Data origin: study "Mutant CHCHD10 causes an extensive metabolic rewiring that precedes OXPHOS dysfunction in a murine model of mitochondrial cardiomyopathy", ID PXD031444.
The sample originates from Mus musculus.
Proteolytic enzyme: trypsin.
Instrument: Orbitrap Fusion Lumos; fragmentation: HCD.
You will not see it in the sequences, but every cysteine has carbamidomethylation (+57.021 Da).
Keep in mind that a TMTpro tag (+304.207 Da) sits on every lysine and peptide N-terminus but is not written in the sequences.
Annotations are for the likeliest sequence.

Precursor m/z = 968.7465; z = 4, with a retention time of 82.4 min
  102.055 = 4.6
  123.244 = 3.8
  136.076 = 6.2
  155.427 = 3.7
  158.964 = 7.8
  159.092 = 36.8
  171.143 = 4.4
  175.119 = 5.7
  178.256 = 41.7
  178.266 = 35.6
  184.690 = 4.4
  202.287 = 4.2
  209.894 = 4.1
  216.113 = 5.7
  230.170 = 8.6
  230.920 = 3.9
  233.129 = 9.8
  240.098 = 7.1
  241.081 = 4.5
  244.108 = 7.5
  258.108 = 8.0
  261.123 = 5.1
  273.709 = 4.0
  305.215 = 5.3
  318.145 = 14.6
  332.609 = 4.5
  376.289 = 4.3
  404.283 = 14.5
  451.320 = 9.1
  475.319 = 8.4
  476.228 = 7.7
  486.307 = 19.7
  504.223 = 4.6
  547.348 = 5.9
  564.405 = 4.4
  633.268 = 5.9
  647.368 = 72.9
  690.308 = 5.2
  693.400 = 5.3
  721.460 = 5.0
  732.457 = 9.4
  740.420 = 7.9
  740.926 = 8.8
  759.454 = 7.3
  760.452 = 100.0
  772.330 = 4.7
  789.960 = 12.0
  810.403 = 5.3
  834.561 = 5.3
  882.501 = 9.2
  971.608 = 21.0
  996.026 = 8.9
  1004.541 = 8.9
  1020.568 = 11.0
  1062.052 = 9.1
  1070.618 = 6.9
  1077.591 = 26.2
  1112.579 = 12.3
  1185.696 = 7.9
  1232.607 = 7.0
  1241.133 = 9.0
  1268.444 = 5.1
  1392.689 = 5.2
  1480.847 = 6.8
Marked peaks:
- 175.12: y(1)
- 721.46: y(3)
- 971.61: y(5)
- 486.31: y(5)++
- 1185.70: y(7)
- 740.42: y(9)++
- 789.96: y(10)++
- 882.50: y(12)++
- 404.28: b(1)
- 475.32: b(2)
- 647.37: b(4)
- 760.45: b(5)
- 1020.57: b(7)
- 1077.59: b(8)
- 376.29: a(1)
- 732.46: a(5)
- 216.11: GW-CO internal
- 233.13: PY-CO internal
- 240.10: EQ-H2O internal
- 244.11: GW internal
- 258.11: EQ internal
- 261.12: PY internal
- 318.15: PYG internal
- 504.22: PYGW internal
- 633.27: PYGWE internal
- 102.06: imm. E
- 136.08: imm. Y
- 159.09: imm. W
- 305.22: intact tag
- 740.93: y(9)++ iso1
Sequence: VAGDLPYGWEQETDENGQVFFVDHINKR
Confidence: confident
Mods: only the fixed ones; Elemental formula: C162[13C]14H261N41[15N]4O53; Calculated monoisotopic mass: 3870.9462 Da; Matched intensity: 63%; Bonds covered: 13 of 27; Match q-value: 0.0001; Source protein: WW domain-containing oxidoreductase (Wwox, Q91WL8); Taxon: Mus musculus; Order not fixed by the main ion series: G3-D4, P6-Y7, W9-N16, G17-Q18, V22-D23, H24-I25, N26-K27